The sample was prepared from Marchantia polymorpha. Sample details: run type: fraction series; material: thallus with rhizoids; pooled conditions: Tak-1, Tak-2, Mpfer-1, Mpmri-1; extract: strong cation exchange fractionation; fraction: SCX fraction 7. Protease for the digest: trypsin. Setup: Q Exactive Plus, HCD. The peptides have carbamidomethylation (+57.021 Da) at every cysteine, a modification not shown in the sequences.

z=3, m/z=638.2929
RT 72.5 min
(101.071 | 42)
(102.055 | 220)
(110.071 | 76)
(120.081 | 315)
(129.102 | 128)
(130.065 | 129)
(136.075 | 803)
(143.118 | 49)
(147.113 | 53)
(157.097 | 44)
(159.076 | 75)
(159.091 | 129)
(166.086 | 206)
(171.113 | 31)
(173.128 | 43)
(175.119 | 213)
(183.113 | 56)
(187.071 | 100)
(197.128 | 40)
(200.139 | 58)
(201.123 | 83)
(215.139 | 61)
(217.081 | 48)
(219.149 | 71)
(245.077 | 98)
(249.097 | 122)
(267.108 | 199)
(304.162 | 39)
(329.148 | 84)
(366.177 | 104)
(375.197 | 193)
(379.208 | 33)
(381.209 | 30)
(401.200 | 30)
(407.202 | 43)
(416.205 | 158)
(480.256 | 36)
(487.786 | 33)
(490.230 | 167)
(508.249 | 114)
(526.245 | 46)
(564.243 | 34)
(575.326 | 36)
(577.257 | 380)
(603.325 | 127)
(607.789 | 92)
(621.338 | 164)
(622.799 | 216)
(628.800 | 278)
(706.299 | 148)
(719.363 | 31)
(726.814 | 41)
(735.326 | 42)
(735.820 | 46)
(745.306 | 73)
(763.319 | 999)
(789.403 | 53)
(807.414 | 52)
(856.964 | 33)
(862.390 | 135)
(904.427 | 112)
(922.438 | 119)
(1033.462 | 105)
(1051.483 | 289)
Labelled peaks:
175.119 → y1 +R
304.162 → y2 +E
375.197 → y3 +A
490.230 → y4 +D
577.257 → y5 +S
706.299 → y6 +E
763.319 → y7 +G
862.390 → y8 +V
508.249 → b4
621.338 → b5 +I
807.414 → b6 +W
922.438 → b7 +D
1051.483 → b8 +E
526.245 → b8^2
745.306 → y7-H2O
603.325 → b5-H2O
789.403 → b6-H2O
904.427 → b7-H2O
1033.462 → b8-H2O
102.055 → a1
215.139 → a2
480.256 → a4
129.102 → int(VG-CO)
157.097 → int(VG)
159.076 → int(GE-CO)
187.071 → int(GE)
217.081 → int(ES)
245.077 → int(DE)
379.208 → int(LQH)
101.071 → imm Q
110.071 → imm H
159.091 → imm W
Putative peptide: ELQHIWDEVGESDAER, 99%
PTMs: none
Chemical formula: C81H121N23O31
Monoisotopic mass: 1911.8599 Da
Error: -1.6 ppm
Backbone bonds with an ion: 12 of 15
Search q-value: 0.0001
Source protein: 65-kDa microtubule-associated protein 2 (AXG93_1847s1320, A0A176VFN2)
Residues: 18-33
Measured neutral mass: 1911.857 Da
Residues whose order the peaks leave open: E1-H4